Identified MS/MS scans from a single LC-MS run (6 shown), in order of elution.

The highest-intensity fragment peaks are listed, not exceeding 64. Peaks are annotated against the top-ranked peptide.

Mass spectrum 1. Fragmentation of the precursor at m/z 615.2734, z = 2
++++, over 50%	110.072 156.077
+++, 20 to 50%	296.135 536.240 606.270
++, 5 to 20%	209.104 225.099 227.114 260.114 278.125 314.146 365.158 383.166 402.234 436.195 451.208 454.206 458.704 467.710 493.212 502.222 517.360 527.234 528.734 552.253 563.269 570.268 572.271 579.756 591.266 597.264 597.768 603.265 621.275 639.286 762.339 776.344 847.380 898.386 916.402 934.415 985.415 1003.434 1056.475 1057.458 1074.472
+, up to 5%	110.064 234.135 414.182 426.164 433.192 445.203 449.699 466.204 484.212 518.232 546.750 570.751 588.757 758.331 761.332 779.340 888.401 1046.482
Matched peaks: {"Imm-H": 110.07, "y(1)": 156.08, "y(2)-H2O": 209.10, "int SH": 225.10, "y(2)": 227.11, "b(3)-H2O": 278.13, "b(3)": 296.14, "y(3)": 314.15, "b(4)-H2O": 365.16, "b(4)": 383.17, "y(4)-H2O": 433.19, "b(5)-H2O": 436.20, "b(9)-H2O++": 449.70, "y(4)": 451.21, "b(5)": 454.21, "b(9)++": 458.70, "y(9)++": 467.71, "b(10)-H2O++": 493.21, "b(10)++": 502.22, "y(10)-H2O++": 527.23, "b(11)-H2O++": 528.73, "y(10)++": 536.24, "y(5)": 552.25, "a(6)": 563.27, "y(11)-H2O++": 570.75, "y(11)++": 579.76, "b(6)": 591.27, "prec-H2O++": 606.27, "y(6)-H2O": 621.28, "y(6)": 639.29, "y(7)-H2O": 758.33, "b(8)-H2O": 761.33, "y(7)": 776.34, "b(8)": 779.34, "y(8)": 847.38, "b(9)-H2O": 898.39, "b(9)": 916.40, "y(9)": 934.42, "b(10)-H2O": 985.42, "b(10)": 1003.43, "a(11)": 1046.48, "b(11)": 1074.47}
Suggested sequence: ASHSAHSTHSAH
Match confidence: 99%

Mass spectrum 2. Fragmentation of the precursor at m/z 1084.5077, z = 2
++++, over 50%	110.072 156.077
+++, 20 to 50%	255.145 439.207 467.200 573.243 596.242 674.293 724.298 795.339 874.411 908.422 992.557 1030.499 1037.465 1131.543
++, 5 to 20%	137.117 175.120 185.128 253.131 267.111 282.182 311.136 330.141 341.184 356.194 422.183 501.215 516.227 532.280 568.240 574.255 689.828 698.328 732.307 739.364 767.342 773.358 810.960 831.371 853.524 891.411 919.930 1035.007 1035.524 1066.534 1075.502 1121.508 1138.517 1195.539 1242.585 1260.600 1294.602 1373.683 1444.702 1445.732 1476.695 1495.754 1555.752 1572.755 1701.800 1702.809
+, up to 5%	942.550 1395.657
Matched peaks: {"Imm-H": 110.07, "y(1)": 156.08, "int AL": 185.13, "y(2)": 255.15, "int HE": 267.11, "b(4)": 330.14, "y(3)": 356.19, "a(5)": 439.21, "b(5)": 467.20, "y(4)": 516.23, "y(5)": 573.24, "b(6)": 596.24, "y(6)": 674.29, "b(14)++": 698.33, "b(7)": 724.30, "a(8)": 767.34, "y(7)": 773.36, "b(8)": 795.34, "y(8)": 874.41, "b(9)-NH3": 891.41, "b(9)": 908.42, "y(17)++": 919.93, "y(10)": 1030.50, "b(10)": 1037.47, "prec-H2O++": 1075.50, "y(11)": 1131.54, "b(11)": 1138.52, "b(12)": 1195.54, "y(12)-H2O": 1242.59, "y(12)": 1260.60, "b(13)": 1294.60, "y(13)": 1373.68, "b(14)": 1395.66, "y(14)": 1444.70, "b(15)-H2O": 1476.70, "y(15)-NH3": 1555.75, "y(15)": 1572.76, "y(16)": 1701.80, "y(16) isotope": 1702.81}
Suggested sequence: GSNAHEQALETGVTVTGC(cam)TVH
Match confidence: 99%

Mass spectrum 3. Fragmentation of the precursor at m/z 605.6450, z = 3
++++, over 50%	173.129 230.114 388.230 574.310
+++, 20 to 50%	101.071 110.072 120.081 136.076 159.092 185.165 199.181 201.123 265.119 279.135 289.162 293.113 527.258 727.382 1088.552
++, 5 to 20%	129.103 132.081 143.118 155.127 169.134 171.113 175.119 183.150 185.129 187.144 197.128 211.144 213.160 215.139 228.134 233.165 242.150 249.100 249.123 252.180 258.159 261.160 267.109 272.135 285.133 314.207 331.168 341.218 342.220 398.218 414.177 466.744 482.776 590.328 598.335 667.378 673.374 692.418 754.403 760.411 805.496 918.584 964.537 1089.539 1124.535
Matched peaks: {"Imm-H": 110.07, "Imm-F": 120.08, "Imm-W": 159.09, "a(2)": 173.13, "y(1)": 175.12, "int VL-CO": 185.17, "b(2)": 201.12, "int VL": 213.16, "int LF-CO": 233.17, "int HE-H2O": 249.10, "int LF": 261.16, "int HE": 267.11, "y(3)-NH3": 272.14, "int FH": 285.13, "y(3)": 289.16, "b(3)": 314.21, "y(4)": 388.23, "int LFH": 398.22, "int FHE": 414.18, "int LFHE": 527.26, "y(5)": 574.31, "b(5)": 598.34, "y(6)": 673.37, "b(6)": 727.38, "y(7)": 760.41, "y(11)": 1088.55, "b(11)-H2O": 1124.54}
Suggested sequence: TVLFHEPGSSSVWVGGR
Match confidence: 99%

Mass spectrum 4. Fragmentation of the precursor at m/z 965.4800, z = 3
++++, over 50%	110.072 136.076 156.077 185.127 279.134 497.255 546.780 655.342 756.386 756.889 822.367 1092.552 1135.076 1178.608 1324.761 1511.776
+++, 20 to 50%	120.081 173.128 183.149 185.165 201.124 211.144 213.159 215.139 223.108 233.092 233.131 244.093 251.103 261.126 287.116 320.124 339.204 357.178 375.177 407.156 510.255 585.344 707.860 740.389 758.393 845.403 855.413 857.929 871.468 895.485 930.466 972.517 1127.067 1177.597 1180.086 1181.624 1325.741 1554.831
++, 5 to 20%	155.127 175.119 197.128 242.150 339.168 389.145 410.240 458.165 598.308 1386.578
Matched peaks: {"Imm-H": 110.07, "Imm-Y": 136.08, "y(1)": 156.08, "int SL-CO": 173.13, "int PI-CO": 183.15, "int SL": 201.12, "int PI": 211.14, "a(2)": 223.11, "b(2)-H2O": 233.09, "int IQ": 242.15, "b(2)": 251.10, "y(2)": 287.12, "b(3)-H2O": 320.12, "int PIQ": 339.20, "b(4)-H2O": 407.16, "int PIQA": 410.24, "y(4)": 497.26, "y(10)++": 546.78, "y(5)": 598.31, "y(13)++": 707.86, "y(14)++": 756.39, "y(14)++ isotope": 756.89, "y(17)++": 930.47, "y(10)": 1092.55, "y(21)++": 1135.08, "y(22)++": 1178.61, "y(14)": 1511.78}
Suggested sequence: YSSSLSPIQAPNHPPPQPPTQATPLMH picked at isotope +1
Match confidence: 90%

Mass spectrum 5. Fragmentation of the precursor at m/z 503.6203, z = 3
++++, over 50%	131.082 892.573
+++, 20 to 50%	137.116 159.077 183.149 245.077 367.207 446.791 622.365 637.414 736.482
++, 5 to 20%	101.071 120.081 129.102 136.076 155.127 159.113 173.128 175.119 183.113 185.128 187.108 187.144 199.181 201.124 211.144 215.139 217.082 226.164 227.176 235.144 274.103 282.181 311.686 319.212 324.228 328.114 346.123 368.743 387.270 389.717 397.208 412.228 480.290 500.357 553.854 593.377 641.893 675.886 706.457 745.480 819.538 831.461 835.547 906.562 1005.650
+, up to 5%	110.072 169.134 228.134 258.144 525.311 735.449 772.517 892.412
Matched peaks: {"Imm-H": 110.07, "a(2)": 131.08, "b(2)": 159.08, "y(1)": 175.12, "int TI-CO": 187.14, "int TI": 215.14, "int DE-CO": 217.08, "int DE": 245.08, "b(3)": 274.10, "y(5)++": 319.21, "int DET-H2O": 328.11, "int DET": 346.12, "y(6)++": 368.74, "y(3)": 387.27, "y(8)++": 446.79, "y(4)": 500.36, "y(10)++": 553.85, "y(5)": 637.41, "y(12)++": 675.89, "y(6)": 736.48, "y(7)": 835.55, "y(8)": 892.57, "y(9)": 1005.65}
Suggested sequence: SADETIGVVHLVLR
Match confidence: 99%

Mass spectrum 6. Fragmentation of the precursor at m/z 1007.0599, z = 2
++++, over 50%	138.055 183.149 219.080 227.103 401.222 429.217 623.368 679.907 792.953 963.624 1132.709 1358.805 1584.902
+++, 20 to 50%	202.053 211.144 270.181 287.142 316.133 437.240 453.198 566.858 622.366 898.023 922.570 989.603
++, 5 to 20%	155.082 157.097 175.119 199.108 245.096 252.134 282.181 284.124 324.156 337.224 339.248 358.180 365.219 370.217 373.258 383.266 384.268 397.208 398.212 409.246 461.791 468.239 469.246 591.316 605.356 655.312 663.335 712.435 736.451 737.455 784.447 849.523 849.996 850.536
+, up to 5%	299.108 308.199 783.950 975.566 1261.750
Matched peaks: {"b(2)-CH4SO": 155.08, "y(1)": 175.12, "int PL-CO": 183.15, "int PE-CO": 199.11, "int PL": 211.14, "b(2)": 219.08, "int PE": 227.10, "int M(ox)P": 245.10, "b(3)-CH4SO": 252.13, "int PLP": 308.20, "b(3)": 316.13, "int PEP": 324.16, "int M(ox)PL": 358.18, "b(4)-CH4SO": 365.22, "y(3)": 373.26, "a(4)": 401.22, "b(4)": 429.22, "int PLPE": 437.24, "int PEPE": 453.20, "y(10)++": 566.86, "b(6)-CH4SO": 591.32, "b(6)": 655.31, "int PLPEPE": 663.34, "y(12)++": 679.91, "y(6)": 712.44, "y(14)-H2O++": 783.95, "y(14)-NH3++": 784.45, "y(14)++": 792.95, "y(16)++": 898.02, "y(8)": 922.57, "y(10)": 1132.71, "y(11)": 1261.75, "y(12)": 1358.81, "y(14)": 1584.90}
Suggested sequence: AM(ox)PLPEPEPLPLPLEVVR
Match confidence: 99%

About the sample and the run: The sample originates from Homo sapiens. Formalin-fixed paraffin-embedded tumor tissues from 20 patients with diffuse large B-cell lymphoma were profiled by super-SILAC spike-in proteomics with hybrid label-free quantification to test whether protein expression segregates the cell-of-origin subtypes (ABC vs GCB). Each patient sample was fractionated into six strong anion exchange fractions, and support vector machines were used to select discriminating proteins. Experimental condition: material: formalin-fixed paraffin-embedded tumor tissue; clinical group: diffuse large B-cell lymphoma; mixed: patient tumor and super-SILAC cell line standard; extract: tryptic peptides, strong anion exchange fractionation. Frag. method: HCD.